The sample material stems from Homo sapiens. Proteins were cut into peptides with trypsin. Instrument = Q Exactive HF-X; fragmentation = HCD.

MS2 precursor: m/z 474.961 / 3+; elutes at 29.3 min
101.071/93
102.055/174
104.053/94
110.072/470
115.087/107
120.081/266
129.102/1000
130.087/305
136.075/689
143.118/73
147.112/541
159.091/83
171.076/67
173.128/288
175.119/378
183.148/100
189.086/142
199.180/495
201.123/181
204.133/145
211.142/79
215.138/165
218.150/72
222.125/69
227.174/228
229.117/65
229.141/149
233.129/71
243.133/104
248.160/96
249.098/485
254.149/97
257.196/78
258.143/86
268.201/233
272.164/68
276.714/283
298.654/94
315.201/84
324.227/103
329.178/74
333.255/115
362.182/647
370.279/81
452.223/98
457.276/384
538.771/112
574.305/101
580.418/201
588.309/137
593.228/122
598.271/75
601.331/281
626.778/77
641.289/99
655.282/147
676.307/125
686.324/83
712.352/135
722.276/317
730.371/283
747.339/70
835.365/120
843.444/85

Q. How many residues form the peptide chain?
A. Length: 14 residues.

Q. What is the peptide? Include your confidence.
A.
- KKPILLEGSPGVGK [confident, 99%]

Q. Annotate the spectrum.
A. 147.112 is y1, 204.133 is y2, 457.276 is y5, 229.141 is y5++, 601.331 is y7, 730.371 is y8, 843.444 is y9, 257.196 is b2, 129.102 is b2++, 580.418 is b5, 130.087 is y1-NH3, 712.352 is y8-H2O, 254.149 is internal PGV, 324.227 is internal PIL, 102.055 is Imm-E

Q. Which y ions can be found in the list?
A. y1, y2, y5, y7, y8 and y9.